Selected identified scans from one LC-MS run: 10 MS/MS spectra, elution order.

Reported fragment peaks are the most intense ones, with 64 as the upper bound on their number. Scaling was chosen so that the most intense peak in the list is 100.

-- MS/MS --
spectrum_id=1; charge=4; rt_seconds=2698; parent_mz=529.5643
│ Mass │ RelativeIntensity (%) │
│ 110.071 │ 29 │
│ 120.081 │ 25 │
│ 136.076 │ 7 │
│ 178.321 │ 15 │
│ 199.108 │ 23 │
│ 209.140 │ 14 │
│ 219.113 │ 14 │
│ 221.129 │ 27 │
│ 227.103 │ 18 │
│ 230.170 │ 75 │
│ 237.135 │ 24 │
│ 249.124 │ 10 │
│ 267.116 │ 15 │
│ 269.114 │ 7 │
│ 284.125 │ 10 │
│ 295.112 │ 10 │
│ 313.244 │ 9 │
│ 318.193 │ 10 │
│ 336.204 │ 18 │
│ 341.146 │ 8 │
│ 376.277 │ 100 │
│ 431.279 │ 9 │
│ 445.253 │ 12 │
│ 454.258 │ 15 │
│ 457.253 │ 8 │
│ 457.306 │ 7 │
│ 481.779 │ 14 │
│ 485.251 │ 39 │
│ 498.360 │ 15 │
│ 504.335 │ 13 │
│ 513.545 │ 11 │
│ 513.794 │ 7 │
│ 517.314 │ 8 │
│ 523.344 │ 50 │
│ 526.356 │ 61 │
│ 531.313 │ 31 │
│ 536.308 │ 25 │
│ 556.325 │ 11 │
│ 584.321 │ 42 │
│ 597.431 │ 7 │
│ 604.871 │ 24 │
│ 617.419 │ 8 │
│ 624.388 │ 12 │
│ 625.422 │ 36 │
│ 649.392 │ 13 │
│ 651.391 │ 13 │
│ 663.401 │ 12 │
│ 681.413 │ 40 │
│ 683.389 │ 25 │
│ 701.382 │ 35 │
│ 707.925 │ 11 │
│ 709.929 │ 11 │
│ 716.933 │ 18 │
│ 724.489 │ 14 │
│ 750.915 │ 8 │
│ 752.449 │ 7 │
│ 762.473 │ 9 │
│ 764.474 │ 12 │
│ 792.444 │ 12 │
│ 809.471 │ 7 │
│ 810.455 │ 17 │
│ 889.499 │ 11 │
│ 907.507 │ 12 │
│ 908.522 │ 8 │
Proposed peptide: TFVHVVPAK(+229.16)PEGTFK(+229.16) (0.99)
Elemental formula: C95[13C]8H161N21[15N]2O24
Intensity explained: 70%
Peak annotations: 376.277 y1 | 523.344 y2 | 624.388 y3 | 681.413 y4 | 810.455 y5 | 907.507 y6 | 454.258 y6(2+) | 716.933 y9(2+) | 249.124 b2 | 485.251 b4 | 584.321 b5 | 683.389 b6 | 604.871 b9(2+) | 663.401 y4-H2O | 792.444 y5-H2O | 889.499 y6-H2O | 445.253 y6-H2O(2+) | 707.925 y9-H2O(2+) | 221.129 a2 | 457.253 a4 | 556.325 a5 | 199.108 int(PE-CO) | 209.140 int(VH-CO) | 227.103 int(PE) | 237.135 int(VH) | 284.125 int(PEG) | 336.204 int(VHV) | 526.356 int(PAK(+229.16)) | 625.422 int(VPAK(+229.16)) | 752.449 int(PAK(+229.16)PE) | 809.471 int(PAK(+229.16)PEG) | 110.071 Imm-H | 120.081 Imm-F | 230.170 tag ion

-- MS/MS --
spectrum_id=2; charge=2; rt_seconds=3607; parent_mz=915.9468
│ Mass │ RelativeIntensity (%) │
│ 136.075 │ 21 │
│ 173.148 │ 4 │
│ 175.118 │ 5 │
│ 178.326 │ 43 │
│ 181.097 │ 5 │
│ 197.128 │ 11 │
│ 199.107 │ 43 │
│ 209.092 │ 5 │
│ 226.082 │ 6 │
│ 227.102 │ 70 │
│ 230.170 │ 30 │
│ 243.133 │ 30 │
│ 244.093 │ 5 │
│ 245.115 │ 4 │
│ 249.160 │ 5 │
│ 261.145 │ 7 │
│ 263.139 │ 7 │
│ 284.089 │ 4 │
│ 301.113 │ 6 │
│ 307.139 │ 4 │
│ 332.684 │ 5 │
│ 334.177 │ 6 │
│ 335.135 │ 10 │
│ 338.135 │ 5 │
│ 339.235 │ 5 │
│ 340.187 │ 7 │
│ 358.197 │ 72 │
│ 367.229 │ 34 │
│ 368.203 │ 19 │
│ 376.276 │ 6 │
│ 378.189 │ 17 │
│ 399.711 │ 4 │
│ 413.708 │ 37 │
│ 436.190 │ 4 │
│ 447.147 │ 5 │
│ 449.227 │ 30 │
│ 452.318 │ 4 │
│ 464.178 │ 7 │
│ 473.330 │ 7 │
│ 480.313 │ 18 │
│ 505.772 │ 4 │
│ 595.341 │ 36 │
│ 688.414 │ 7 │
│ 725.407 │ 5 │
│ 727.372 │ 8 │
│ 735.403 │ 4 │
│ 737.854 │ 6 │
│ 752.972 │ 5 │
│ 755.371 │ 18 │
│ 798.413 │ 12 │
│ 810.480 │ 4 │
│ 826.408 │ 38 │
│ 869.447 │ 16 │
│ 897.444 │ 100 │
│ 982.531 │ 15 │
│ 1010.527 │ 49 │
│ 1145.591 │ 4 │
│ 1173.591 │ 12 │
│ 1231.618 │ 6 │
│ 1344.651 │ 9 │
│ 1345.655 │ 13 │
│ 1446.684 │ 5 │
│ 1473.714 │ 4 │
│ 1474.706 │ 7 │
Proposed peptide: (+229.16)-HIDC(+57.02)AAIYGNEPEI (0.99)
Elemental formula: C77[13C]4H124N19[15N]O26S
Intensity explained: 72%
Peak annotations: 261.145 y2 | 358.197 y3 | 367.229 b1 | 480.313 b2 | 595.341 b3 | 755.371 b4 | 826.408 b5 | 897.444 b6 | 1010.527 b7 | 505.772 b7(2+) | 1173.591 b8 | 1344.651 b10 | 243.133 y2-H2O | 340.187 y3-H2O | 339.235 a1 | 452.318 a2 | 727.372 a4 | 798.413 a5 | 869.447 a6 | 982.531 a7 | 1145.591 a8 | 199.107 int(EP-CO) | 209.092 int(EP-H2O) | 226.082 int(NE-H2O) | 227.102 int(EP) | 244.093 int(NE) | 301.113 int(GNE) | 334.177 int(IYG) | 335.135 int(YGN) | 464.178 int(YGNE) | 136.075 Imm-Y | 230.170 tag ion | 1345.655 b10+i

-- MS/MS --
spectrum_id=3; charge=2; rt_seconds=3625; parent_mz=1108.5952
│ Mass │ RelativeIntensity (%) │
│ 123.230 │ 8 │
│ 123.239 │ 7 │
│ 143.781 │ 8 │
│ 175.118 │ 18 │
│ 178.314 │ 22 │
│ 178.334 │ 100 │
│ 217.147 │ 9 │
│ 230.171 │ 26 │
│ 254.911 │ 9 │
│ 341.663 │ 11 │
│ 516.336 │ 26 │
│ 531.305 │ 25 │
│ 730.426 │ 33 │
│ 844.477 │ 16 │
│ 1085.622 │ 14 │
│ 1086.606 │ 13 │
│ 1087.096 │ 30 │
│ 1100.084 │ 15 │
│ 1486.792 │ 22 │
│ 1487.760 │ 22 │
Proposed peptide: TGK(+229.16)VDNIQAGELTEGIWR (0.90)
Elemental formula: C94[13C]4H159N26[15N]O31
Intensity explained: 40%
Peak annotations: 175.118 y1 | 531.305 y4 | 516.336 b3 | 730.426 b5 | 844.477 b6 | 1085.622 b8 | 1100.084 precursor-NH3(2+) | 230.171 tag ion

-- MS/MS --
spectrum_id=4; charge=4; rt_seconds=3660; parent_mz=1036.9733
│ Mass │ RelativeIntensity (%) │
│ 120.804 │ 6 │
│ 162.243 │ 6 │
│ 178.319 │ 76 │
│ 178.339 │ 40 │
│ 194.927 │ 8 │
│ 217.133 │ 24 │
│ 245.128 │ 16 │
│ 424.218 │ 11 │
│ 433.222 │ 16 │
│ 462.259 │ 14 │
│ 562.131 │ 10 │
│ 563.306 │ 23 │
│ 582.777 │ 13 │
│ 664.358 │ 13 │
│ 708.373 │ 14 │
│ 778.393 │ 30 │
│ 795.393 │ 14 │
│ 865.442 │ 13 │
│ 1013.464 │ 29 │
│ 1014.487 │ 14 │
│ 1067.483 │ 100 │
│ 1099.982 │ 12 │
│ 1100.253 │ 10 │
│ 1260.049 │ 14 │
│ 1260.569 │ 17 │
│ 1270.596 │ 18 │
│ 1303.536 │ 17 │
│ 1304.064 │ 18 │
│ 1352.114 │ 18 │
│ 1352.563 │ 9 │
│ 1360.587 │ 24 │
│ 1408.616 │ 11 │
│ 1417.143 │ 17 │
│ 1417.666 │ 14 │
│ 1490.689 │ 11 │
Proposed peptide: (+229.16)-TMTTNSSDPFLNSGTYHSRDESTDSGLSMSSYSVPR picked at isotope +1 (0.90)
Elemental formula: C169[13C]4H268N47[15N]O66S2
Intensity explained: 55%
Peak annotations: 708.373 y6 | 795.393 y7 | 1013.464 y9 | 1270.596 y12 | 1260.049 y23(2+) | 1360.587 y25(2+) | 1417.143 y26(2+) | 1490.689 y27(2+) | 462.259 b2 | 563.306 b3 | 664.358 b4 | 778.393 b5 | 865.442 b6 | 1067.483 b8 | 1408.616 y26-NH3(2+) | 217.133 int(PF-CO) | 245.128 int(PF)

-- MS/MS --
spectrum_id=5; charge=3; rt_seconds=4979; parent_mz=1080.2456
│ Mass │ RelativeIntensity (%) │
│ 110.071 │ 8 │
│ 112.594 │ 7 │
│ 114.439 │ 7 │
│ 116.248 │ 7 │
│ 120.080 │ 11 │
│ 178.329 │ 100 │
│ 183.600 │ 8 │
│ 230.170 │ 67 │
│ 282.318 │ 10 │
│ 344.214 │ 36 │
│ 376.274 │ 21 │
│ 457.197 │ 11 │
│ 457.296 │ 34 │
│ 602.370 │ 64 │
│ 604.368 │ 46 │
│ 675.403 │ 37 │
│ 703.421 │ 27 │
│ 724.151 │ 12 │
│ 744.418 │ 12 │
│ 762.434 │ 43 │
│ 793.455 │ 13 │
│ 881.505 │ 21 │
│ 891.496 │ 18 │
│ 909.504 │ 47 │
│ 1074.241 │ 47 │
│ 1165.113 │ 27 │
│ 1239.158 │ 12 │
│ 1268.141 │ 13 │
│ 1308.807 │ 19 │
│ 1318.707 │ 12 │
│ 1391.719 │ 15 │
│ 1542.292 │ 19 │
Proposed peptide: (+229.16)-NLFASFPTEESSINYTFK(+229.16)TPEK(+229.16) picked at isotope +1 (0.99)
Elemental formula: C141[13C]12H232N29[15N]3O44
Intensity explained: 74%
Peak annotations: 376.274 y1 | 602.370 y3 | 703.421 y4 | 1308.807 y7 | 793.455 y9(2+) | 1165.113 y16(2+) | 344.214 b1 | 457.296 b2 | 604.368 b3 | 675.403 b4 | 762.434 b5 | 909.504 b6 | 1268.141 b18(2+) | 1318.707 b19(2+) | 744.418 b5-H2O | 891.496 b6-H2O | 881.505 a6 | 1074.241 precursor-NH3(3+) | 120.080 Imm-F | 230.170 tag ion

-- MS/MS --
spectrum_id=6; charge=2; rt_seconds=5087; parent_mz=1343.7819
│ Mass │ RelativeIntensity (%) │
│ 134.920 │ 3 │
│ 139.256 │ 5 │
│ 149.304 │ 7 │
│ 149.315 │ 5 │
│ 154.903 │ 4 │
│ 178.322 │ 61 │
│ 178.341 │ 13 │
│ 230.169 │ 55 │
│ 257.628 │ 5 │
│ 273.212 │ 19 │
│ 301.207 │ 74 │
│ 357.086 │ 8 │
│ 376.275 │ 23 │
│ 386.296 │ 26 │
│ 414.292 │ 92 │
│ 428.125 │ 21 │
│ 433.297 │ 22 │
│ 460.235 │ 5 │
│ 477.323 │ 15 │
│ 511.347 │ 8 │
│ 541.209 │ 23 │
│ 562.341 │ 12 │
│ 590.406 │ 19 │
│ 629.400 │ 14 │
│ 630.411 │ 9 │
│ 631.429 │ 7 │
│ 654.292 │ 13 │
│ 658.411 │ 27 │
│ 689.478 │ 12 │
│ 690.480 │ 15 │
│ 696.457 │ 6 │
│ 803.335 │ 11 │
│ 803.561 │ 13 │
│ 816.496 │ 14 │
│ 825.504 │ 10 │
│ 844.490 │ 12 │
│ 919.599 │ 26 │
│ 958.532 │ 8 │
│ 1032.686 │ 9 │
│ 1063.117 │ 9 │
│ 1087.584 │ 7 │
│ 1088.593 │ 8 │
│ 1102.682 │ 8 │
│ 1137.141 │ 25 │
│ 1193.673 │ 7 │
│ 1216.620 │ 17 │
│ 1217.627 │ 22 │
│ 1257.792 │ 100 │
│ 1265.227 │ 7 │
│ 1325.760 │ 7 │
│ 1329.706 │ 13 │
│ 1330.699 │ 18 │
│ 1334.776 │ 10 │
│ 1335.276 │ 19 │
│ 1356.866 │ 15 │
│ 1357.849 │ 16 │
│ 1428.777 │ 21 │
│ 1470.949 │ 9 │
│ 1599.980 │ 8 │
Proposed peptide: (+229.16)-ALPFWNEEIVPQIK(+229.16)EGK(+229.16) picked at isotope +1 (0.99)
Elemental formula: C118[13C]12H204N25[15N]3O32
Intensity explained: 65%
Peak annotations: 376.275 y1 | 433.297 y2 | 562.341 y3 | 919.599 y4 | 1032.686 y5 | 1257.792 y7 | 1356.866 y8 | 301.207 b1 | 414.292 b2 | 511.347 b3 | 658.411 b4 | 844.490 b5 | 958.532 b6 | 1087.584 b7 | 1216.620 b8 | 1329.706 b9 | 1428.777 b10 | 273.212 a1 | 386.296 a2 | 816.496 a5 | 1334.776 precursor-NH3(2+) | 696.457 int(PQIK(+229.16)) | 803.335 int(PFWNEE) | 825.504 int(PQIK(+229.16)E) | 230.169 tag ion | 1088.593 b7+i | 1217.627 b8+i | 1330.699 b9+i | 1335.276 precursor-NH3(2+)+i

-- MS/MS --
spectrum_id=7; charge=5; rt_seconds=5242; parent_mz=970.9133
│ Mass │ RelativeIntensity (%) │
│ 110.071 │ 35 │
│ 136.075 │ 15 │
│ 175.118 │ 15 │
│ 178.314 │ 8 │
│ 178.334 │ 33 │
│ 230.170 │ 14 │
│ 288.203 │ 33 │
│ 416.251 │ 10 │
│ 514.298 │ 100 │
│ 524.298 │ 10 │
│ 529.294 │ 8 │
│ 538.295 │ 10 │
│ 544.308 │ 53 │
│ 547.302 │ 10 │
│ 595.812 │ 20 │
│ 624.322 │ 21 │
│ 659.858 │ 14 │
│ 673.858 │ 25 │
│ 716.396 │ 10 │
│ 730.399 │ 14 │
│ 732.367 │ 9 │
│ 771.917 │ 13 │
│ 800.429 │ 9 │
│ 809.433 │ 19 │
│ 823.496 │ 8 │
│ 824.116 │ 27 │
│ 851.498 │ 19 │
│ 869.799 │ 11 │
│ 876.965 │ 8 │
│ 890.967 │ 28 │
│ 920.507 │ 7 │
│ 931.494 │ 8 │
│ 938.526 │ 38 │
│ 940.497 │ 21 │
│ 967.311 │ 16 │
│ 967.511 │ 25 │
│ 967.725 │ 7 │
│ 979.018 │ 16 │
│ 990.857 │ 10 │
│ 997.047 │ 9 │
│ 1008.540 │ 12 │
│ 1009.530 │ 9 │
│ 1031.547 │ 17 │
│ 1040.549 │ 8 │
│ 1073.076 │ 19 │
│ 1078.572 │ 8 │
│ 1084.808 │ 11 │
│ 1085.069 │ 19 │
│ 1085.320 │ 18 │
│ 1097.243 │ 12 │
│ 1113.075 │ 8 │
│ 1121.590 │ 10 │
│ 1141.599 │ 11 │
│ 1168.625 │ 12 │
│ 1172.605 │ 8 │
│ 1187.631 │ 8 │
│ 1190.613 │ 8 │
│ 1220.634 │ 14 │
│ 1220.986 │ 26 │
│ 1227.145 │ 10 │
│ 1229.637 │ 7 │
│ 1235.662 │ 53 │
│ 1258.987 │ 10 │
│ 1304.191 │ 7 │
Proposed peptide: (+229.16)-WQPPLSHN(+0.98)GVLTGYVLSYHPLDEGGK(+229.16)GQLSFNLRDPELR picked at isotope +1 (0.90)
Elemental formula: C215[13C]8H340N56[15N]2O63
Intensity explained: 78%
Peak annotations: 175.118 y1 | 288.203 y2 | 514.298 y4 | 1073.076 y17(2+) | 1235.662 y20(2+) | 824.116 y20(3+) | 1304.191 y21(2+) | 869.799 y21(3+) | 990.857 y24(3+) | 1097.243 y27(3+) | 1168.625 y29(3+) | 1220.634 y31(3+) | 1258.987 y32(3+) | 416.251 b1 | 544.308 b2 | 851.498 b5 | 938.526 b6 | 538.295 b7(2+) | 1190.613 b8 | 595.812 b8(2+) | 624.322 b9(2+) | 673.858 b10(2+) | 730.399 b11(2+) | 809.433 b13(2+) | 890.967 b14(2+) | 940.497 b15(2+) | 997.047 b16(2+) | 1040.549 b17(2+) | 1121.590 b27(3+) | 1141.599 y9-H2O | 1227.145 y20-NH3(2+) | 920.507 b6-H2O | 529.294 b7-H2O(2+) | 1172.605 b8-H2O | 1229.637 b9-H2O | 771.917 b12-H2O(2+) | 800.429 b13-H2O(2+) | 931.494 b15-H2O(2+) | 1031.547 b17-H2O(2+) | 1113.075 b18-H2O(2+) | 967.311 precursor-NH3(5+) | 110.071 Imm-H | 136.075 Imm-Y | 230.170 tag ion | 967.511 precursor-NH3(5+)+i

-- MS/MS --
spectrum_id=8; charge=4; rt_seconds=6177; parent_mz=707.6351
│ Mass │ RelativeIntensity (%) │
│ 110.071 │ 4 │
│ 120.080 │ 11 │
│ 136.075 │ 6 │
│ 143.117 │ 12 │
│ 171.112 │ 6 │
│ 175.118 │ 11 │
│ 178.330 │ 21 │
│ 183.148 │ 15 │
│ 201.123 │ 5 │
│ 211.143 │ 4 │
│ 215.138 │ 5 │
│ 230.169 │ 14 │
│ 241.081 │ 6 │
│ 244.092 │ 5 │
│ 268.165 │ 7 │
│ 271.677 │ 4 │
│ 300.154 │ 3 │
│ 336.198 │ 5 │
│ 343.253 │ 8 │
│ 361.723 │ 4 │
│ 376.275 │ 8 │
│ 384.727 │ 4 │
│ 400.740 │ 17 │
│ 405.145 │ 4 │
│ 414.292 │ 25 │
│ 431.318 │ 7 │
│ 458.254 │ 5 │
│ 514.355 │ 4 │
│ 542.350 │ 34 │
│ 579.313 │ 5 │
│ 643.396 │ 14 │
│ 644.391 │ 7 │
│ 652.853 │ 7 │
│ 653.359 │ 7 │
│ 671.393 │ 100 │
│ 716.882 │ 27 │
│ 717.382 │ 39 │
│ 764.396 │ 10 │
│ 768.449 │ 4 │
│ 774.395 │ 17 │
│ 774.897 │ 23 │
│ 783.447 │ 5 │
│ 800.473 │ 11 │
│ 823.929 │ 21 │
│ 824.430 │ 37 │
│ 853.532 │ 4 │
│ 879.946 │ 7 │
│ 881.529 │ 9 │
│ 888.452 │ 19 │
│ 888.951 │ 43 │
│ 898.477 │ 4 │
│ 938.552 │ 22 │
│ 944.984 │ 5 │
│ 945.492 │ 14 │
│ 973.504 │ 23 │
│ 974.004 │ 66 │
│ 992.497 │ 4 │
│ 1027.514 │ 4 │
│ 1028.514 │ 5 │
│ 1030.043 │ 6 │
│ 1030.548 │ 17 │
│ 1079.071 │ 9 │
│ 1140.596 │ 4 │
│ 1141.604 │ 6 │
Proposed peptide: (+229.16)-LAQEPLGLEVDQFLEDVRLQER picked at isotope +1 (0.99)
Elemental formula: C122[13C]4H205N32[15N]O40
Intensity explained: 86%
Peak annotations: 175.118 y1 | 800.473 y6 | 400.740 y6(2+) | 458.254 y7(2+) | 579.313 y9(2+) | 652.853 y10(2+) | 716.882 y11(2+) | 774.395 y12(2+) | 823.929 y13(2+) | 888.452 y14(2+) | 944.984 y15(2+) | 973.504 y16(2+) | 1030.043 y17(2+) | 343.253 b1 | 414.292 b2 | 542.350 b3 | 671.393 b4 | 768.449 b5 | 881.529 b6 | 938.552 b7 | 783.447 y6-NH3 | 898.477 y7-NH3 | 1027.514 y8-NH3 | 1140.596 y9-NH3 | 514.355 a3 | 643.396 a4 | 853.532 a6 | 143.117 int(LG-CO) | 171.112 int(LG) | 183.148 int(PL-CO) | 211.143 int(PL) | 244.092 int(DQ) | 268.165 int(PLG) | 300.154 int(GLE) | 120.080 Imm-F | 230.169 tag ion | 653.359 y10(2+)+i | 717.382 y11(2+)+i | 774.897 y12(2+)+i | 824.430 y13(2+)+i | 888.951 y14(2+)+i | 945.492 y15(2+)+i | 974.004 y16(2+)+i | 1028.514 y8-NH3+i | 1030.548 y17(2+)+i | 1141.604 y9-NH3+i

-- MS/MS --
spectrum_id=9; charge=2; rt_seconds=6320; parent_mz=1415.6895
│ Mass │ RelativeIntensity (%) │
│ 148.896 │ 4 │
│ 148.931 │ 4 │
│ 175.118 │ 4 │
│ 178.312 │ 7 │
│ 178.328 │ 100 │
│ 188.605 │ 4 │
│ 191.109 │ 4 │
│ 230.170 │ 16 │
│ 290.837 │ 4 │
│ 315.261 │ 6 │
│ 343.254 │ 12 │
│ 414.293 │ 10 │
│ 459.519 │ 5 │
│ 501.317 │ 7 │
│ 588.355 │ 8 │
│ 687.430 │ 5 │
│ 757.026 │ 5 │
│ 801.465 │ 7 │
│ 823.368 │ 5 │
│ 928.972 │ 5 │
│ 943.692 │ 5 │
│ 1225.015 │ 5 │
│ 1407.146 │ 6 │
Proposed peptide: (+229.16)-IASSVNWSDVDLSQFQGLMESMR picked at isotope +1 (0.90)
Elemental formula: C119[13C]4H194N31[15N]O40S2
Intensity explained: 33%
Peak annotations: 175.118 y1 | 823.368 y7 | 343.254 b1 | 414.293 b2 | 501.317 b3 | 588.355 b4 | 687.430 b5 | 801.465 b6 | 315.261 a1 | 230.170 tag ion

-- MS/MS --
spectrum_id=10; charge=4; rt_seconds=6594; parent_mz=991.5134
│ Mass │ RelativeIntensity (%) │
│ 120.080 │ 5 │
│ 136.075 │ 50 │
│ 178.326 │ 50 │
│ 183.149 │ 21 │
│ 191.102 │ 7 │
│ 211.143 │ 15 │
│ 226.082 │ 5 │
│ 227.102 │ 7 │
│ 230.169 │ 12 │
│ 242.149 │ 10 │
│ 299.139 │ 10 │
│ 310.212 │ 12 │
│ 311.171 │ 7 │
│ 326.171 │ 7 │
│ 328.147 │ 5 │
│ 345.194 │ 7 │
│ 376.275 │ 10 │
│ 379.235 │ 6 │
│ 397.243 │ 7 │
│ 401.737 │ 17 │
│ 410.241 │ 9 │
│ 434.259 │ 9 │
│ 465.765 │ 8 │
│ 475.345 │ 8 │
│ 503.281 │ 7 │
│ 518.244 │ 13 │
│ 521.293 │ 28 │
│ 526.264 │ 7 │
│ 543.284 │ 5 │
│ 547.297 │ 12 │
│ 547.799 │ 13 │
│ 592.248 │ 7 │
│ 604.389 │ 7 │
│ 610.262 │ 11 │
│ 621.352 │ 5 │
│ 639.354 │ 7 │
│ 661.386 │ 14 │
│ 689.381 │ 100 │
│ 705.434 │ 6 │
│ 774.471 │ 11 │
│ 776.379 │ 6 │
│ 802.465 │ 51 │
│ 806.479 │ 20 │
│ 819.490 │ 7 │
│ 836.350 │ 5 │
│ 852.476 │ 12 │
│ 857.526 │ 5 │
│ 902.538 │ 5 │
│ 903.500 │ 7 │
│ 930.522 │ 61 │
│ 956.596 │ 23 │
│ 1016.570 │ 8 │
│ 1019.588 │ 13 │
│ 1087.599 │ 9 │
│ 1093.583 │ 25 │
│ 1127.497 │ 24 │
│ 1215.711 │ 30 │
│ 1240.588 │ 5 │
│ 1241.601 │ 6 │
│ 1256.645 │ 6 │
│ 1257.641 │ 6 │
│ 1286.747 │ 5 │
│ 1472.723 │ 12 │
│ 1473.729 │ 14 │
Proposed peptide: (+229.16)-GFSPALQYYTDPLVSLENVLLTALPNHSSSPETTA picked at isotope +1 (0.90)
Elemental formula: C176[13C]4H278N41[15N]O58
Intensity explained: 61%
Peak annotations: 191.102 y2 | 518.244 y5 | 1127.497 y11 | 1240.588 y12 | 434.259 b2 | 521.293 b3 | 689.381 b5 | 802.465 b6 | 930.522 b7 | 1093.583 b8 | 1256.645 b9 | 1472.723 b11 | 503.281 b3-H2O | 661.386 a5 | 774.471 a6 | 183.149 int(PL-CO) | 211.143 int(PL) | 227.102 int(PE) | 242.149 int(LQ) | 310.212 int(PLV) | 326.171 int(DPL) | 328.147 int(PET) | 397.243 int(PLVS) | 410.241 int(PALQ) | 120.080 Imm-F | 136.075 Imm-Y | 230.169 tag ion | 1241.601 y12+i | 1257.641 b9+i | 1473.729 b11+i

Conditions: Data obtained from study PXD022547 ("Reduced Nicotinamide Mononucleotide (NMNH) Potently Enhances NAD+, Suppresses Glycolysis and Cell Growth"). Taxon: Homo sapiens. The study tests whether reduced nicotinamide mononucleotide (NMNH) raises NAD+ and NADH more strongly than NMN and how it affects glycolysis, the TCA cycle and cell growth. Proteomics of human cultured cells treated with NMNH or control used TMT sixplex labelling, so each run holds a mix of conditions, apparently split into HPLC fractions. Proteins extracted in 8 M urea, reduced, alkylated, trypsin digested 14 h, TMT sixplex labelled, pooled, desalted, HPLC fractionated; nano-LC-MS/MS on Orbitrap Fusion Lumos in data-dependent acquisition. Recorded for this sample: material: cultured cells. Proteins were digested with trypsin. Instrument and fragmentation method: Orbitrap Fusion Lumos, HCD.